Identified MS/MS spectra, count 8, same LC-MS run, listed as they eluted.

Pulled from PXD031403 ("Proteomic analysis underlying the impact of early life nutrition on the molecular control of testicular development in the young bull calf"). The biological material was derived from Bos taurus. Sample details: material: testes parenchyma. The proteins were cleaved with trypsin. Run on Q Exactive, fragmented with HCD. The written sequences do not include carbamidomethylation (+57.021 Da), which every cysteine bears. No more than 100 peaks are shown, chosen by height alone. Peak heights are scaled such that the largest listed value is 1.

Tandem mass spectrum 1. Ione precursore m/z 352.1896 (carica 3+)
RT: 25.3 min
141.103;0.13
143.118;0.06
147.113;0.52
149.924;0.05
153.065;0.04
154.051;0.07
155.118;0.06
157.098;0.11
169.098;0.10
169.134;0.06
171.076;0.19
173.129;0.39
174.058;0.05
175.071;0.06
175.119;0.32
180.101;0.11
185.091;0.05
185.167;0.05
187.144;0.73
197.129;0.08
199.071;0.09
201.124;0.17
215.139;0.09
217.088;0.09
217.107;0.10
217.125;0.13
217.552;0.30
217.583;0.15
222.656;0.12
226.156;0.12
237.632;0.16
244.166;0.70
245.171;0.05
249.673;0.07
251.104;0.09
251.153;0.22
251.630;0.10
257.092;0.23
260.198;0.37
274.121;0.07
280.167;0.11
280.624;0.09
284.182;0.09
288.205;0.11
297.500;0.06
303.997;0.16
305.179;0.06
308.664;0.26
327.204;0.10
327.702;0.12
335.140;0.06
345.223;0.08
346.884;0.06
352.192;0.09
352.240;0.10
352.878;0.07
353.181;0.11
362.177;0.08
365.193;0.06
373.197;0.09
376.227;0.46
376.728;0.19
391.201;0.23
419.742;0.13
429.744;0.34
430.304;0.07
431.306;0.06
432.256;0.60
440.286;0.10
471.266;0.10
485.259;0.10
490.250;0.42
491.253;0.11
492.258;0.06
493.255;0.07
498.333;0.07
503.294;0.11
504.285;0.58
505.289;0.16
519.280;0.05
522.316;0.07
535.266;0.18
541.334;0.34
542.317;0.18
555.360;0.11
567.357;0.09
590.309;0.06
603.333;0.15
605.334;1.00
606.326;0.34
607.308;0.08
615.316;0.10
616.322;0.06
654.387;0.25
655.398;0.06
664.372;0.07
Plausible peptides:
1. ESSPSHGLLK (prob. 0.99)
Fragment ions: 147.113 = y1, 187.144 = y3++, 199.071 = b2-H2O, 251.153 = y7+++, 260.198 = y2, 280.167 = y8+++, 284.182 = y5++, 327.702 = y6++, 352.192 = prec+++, 376.227 = y7++, 376.728 = y7++ 13C, 419.742 = y8++, 430.304 = y4, 567.357 = y5, 654.387 = y6

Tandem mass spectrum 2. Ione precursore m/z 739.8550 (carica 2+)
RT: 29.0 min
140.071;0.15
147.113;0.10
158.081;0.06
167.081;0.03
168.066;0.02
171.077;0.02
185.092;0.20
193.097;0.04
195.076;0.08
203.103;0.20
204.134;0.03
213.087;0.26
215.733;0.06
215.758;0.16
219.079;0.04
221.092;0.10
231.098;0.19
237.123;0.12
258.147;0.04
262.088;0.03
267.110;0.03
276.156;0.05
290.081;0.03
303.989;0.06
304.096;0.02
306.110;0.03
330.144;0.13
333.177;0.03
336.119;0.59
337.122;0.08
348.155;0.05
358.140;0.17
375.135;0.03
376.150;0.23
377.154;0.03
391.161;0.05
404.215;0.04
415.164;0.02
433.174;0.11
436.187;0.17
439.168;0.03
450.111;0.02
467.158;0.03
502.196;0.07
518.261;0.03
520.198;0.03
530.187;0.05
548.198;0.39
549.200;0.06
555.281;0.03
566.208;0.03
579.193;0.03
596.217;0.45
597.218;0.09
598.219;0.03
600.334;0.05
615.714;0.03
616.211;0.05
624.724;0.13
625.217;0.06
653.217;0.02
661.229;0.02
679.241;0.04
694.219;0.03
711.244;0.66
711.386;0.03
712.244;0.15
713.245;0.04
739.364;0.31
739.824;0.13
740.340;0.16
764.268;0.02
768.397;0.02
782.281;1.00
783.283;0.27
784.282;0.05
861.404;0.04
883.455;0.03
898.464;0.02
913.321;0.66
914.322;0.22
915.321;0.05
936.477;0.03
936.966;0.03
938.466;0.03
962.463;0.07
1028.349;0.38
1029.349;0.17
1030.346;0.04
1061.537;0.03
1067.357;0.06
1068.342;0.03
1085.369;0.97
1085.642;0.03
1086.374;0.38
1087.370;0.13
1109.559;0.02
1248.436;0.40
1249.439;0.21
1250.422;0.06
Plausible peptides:
1. GVTCVSQM[+15.9949]PVAEGK (prob. 0.90)
Fragment ions: 147.113 = y1, 204.134 = y2, 258.147 = b3, 333.177 = y3, 404.215 = y4, 600.334 = y6, 898.464 = y9-CH4SO, 962.463 = y9, 1061.537 = y10

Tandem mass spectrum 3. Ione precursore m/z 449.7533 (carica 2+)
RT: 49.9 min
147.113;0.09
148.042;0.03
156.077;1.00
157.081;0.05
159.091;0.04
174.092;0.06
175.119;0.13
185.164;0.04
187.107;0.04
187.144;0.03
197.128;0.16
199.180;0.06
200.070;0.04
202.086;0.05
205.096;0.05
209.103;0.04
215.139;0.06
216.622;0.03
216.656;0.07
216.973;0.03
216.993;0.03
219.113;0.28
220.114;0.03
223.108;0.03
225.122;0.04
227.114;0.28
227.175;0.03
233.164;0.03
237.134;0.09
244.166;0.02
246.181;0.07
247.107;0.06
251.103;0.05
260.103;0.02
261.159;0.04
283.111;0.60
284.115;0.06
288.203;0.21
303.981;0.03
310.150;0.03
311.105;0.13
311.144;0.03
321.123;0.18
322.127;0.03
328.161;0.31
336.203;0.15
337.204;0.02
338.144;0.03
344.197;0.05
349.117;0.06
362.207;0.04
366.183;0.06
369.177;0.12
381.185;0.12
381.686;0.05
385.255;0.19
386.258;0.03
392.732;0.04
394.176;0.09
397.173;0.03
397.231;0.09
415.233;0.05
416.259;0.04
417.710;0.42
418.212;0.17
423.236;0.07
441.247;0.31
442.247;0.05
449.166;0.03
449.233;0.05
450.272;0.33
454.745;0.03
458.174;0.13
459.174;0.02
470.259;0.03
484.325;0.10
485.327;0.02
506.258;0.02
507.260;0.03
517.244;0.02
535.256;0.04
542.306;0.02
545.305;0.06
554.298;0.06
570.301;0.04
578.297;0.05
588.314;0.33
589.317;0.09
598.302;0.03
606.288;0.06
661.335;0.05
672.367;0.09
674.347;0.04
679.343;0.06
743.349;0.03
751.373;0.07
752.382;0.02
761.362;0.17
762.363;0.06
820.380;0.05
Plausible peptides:
1. EDGIVPLR (prob. 0.90)
Fragment ions: 175.119 = y1, 288.203 = y2, 385.255 = y3, 386.258 = y3 13C, 397.173 = b4-H2O, 484.325 = y4, 485.327 = y4 13C

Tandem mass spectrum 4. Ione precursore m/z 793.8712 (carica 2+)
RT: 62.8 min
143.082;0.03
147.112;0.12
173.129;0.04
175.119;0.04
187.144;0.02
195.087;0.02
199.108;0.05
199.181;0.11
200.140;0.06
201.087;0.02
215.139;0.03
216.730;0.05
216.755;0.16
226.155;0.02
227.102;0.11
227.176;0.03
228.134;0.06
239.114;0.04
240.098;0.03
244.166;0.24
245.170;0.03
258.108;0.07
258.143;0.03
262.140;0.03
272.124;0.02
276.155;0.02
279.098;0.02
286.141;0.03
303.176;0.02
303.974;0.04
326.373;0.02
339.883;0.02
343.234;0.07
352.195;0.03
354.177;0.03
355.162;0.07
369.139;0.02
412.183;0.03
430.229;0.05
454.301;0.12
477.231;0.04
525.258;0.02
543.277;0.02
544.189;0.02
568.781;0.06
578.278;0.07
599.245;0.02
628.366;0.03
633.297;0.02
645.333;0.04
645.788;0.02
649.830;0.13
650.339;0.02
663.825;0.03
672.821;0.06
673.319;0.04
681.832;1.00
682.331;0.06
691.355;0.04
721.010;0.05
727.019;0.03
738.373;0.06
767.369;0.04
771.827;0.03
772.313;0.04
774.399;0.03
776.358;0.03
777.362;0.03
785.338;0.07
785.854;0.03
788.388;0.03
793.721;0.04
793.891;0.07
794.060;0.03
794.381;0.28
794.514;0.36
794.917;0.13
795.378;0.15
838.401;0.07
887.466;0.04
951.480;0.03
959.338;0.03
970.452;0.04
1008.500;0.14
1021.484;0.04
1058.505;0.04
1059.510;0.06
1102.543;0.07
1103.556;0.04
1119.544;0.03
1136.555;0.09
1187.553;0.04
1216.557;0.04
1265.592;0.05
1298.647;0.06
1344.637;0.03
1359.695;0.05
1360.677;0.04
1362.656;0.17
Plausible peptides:
1. AAEQEEDWDAVVPK (prob. 0.90)
Fragment ions: 143.082 = b2, 147.112 = y1, 226.155 = y2-H2O, 244.166 = y2, 245.170 = y2 13C, 272.124 = b3, 343.234 = y3, 628.366 = y6, 1058.505 = y9, 1187.553 = y10

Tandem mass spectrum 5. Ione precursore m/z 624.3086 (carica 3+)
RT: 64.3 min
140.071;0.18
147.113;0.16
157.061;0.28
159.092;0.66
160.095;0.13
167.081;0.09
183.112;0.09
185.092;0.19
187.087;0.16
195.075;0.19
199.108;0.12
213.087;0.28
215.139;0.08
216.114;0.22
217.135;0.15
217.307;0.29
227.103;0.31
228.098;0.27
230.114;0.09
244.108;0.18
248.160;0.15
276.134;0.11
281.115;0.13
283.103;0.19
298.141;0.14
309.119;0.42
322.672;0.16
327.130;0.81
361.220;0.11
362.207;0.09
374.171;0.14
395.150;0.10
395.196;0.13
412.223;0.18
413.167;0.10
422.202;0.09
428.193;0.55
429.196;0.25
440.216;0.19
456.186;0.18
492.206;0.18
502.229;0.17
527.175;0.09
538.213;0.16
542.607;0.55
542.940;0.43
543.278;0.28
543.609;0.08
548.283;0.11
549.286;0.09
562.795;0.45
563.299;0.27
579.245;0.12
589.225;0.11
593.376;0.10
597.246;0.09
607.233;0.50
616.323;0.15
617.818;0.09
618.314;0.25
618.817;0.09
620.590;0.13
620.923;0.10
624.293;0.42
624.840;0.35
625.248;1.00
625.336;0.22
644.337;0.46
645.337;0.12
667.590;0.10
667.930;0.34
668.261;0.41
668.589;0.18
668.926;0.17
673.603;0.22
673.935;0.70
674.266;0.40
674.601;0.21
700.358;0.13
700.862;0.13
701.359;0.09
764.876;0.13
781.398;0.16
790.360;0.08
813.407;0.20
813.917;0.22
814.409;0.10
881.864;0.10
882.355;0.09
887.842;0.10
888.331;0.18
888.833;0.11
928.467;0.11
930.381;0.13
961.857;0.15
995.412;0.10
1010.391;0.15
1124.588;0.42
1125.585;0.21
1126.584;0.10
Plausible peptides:
1. SSAPEFQPVFHPADSVR (prob. 0.99)
Fragment ions: 157.061 = b2-H2O, 228.098 = b3-H2O, 230.114 = y4-NH3++, 298.141 = int. APE, 322.672 = y6++, 361.220 = y3, 374.171 = int. PEF, 502.229 = int. PEFQ, 542.607 = y14+++, 542.940 = y14+++ 13C, 543.278 = y14+++ 13C2, 543.609 = y14+++ 13C3, 562.795 = y10++, 563.299 = y10++ 13C, 617.818 = y11-H2O++, 644.337 = y6, 645.337 = y6 13C, 700.358 = y12++, 700.862 = y12++ 13C, 701.359 = y12++ 13C2, 764.876 = y13++, 781.398 = y7, 790.360 = b15-H2O++, 813.407 = y14++, 928.467 = y8, 1124.588 = y10, 1125.585 = y10 13C, 1126.584 = y10 13C2

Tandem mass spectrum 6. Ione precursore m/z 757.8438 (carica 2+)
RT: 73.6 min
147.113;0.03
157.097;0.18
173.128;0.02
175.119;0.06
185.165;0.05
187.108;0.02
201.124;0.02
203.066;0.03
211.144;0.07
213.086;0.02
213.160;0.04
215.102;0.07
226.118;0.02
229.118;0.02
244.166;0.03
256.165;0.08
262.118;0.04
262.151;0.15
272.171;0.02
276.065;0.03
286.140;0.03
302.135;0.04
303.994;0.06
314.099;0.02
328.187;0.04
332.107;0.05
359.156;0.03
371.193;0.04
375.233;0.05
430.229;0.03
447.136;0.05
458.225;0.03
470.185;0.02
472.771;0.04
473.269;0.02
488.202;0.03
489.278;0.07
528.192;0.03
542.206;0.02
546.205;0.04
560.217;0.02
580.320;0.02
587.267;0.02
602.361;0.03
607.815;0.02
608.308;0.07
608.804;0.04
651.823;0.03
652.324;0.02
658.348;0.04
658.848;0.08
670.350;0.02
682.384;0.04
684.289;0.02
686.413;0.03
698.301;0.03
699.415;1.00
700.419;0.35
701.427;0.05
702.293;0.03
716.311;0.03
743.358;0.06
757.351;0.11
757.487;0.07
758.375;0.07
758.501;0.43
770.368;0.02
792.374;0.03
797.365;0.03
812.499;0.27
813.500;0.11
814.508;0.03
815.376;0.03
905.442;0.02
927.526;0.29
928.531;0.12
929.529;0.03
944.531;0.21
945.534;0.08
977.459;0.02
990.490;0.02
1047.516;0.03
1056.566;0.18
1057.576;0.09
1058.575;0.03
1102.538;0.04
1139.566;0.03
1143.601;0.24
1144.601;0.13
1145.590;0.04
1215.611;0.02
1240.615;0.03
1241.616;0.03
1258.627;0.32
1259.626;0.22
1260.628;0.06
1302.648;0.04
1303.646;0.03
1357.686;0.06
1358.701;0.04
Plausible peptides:
1. FNFESFPESPADK (prob. 0.90)
Fragment ions: 147.113 = y1, 262.118 = b2, 430.229 = y4, 743.358 = y7, 977.459 = y9

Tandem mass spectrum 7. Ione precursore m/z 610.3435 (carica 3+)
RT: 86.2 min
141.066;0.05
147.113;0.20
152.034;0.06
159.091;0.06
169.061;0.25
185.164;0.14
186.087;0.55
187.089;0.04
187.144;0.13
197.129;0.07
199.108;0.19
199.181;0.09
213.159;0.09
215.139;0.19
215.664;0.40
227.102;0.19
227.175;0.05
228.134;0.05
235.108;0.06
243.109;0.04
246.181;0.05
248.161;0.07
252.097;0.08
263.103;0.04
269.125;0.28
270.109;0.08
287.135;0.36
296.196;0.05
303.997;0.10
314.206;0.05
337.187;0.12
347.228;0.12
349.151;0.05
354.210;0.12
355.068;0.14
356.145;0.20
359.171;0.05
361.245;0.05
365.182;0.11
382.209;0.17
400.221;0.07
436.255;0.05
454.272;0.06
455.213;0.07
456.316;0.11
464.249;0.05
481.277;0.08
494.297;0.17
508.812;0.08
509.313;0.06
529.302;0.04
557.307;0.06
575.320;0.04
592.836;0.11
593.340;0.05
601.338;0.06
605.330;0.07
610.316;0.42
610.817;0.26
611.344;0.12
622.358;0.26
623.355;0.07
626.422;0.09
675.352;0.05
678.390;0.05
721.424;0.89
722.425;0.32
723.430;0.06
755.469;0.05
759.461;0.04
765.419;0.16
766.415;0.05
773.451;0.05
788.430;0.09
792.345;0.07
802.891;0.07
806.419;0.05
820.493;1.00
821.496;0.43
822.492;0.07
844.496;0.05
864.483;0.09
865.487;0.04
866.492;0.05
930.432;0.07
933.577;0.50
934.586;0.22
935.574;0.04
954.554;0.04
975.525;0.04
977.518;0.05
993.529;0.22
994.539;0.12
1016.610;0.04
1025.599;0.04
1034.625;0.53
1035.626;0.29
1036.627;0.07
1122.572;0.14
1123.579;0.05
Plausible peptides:
1. VISASQAFAAQEGLPVLK (prob. 0.90)
Fragment ions: 147.113 = y1, 185.164 = a2, 213.159 = b2, 456.316 = y4, 622.358 = y12++, 626.422 = y6, 755.469 = y7, 765.419 = y15++, 866.492 = y8-NH3, 954.554 = y9, 1025.599 = y10
Probably co-isolated: GQTLVVQFTVK (2+), giving 186.087 = b2, 246.181 = y2, 287.135 = b3, 347.228 = y3, 400.221 = b4, 494.297 = y4, 721.424 = y6, 820.493 = y7, 933.577 = y8, 1034.625 = y9

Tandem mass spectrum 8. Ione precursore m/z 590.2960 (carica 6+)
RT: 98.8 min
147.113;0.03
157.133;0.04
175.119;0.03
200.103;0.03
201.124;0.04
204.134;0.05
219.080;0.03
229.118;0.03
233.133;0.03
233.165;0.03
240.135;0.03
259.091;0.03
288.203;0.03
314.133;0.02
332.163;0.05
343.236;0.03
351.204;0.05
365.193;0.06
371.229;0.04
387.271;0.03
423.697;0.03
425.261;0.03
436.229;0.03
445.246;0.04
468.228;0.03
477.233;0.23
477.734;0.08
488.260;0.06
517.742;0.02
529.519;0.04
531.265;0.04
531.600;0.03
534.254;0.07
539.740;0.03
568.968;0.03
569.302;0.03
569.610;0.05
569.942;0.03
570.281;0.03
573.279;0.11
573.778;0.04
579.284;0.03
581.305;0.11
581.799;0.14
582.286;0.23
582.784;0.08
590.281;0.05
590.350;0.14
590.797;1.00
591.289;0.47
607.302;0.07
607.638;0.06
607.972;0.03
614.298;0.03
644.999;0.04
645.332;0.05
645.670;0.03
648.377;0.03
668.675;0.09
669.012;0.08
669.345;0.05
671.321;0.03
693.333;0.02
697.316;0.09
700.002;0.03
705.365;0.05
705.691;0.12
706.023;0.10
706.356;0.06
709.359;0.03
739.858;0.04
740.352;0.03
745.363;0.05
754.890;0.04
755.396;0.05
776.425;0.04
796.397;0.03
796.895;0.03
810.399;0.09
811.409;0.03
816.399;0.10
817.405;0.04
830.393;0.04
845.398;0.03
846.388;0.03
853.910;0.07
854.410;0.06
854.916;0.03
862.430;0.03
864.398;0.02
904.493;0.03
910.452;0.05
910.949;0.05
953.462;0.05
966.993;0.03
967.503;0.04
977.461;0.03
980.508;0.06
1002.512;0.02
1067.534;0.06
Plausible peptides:
1. M[+15.9949]ALIQM[+15.9949]GSVEEAIQALIDLHNHDLGENHHLR (prob. 0.99)
Fragment ions: 175.119 = y1, 219.080 = b2, 288.203 = y2, 332.163 = b3, 365.193 = int. LHN, 425.261 = y3, 445.246 = b4, 488.260 = y8++, 531.265 = y13+++, 531.600 = y13+++ 13C, 569.610 = y14+++, 569.942 = y14+++ 13C, 570.281 = y14+++ 13C2, 607.302 = y15+++, 607.638 = y15+++ 13C, 607.972 = y15+++ 13C2, 614.298 = y10++, 644.999 = y16+++, 645.332 = y16+++ 13C, 645.670 = y16+++ 13C2, 668.675 = y17+++, 669.012 = y17+++ 13C, 669.345 = y17+++ 13C2, 671.321 = y11++, 739.858 = y12++, 796.397 = y13++, 796.895 = y13++ 13C, 816.399 = b22+++, 845.398 = y7-NH3, 846.388 = b8-H2O, 853.910 = y14++, 854.410 = y14++ 13C, 854.916 = y14++ 13C2, 862.430 = y7, 864.398 = b8, 910.452 = y15++, 910.949 = y15++ 13C, 966.993 = y16++, 967.503 = y16++ 13C, 1002.512 = y17++
Probably co-isolated: ISGLIYEETR (2+), giving 201.124 = b2, 371.229 = b4, 534.254 = y4, 697.316 = y5, 810.399 = y6, 980.508 = y8, 1067.534 = y9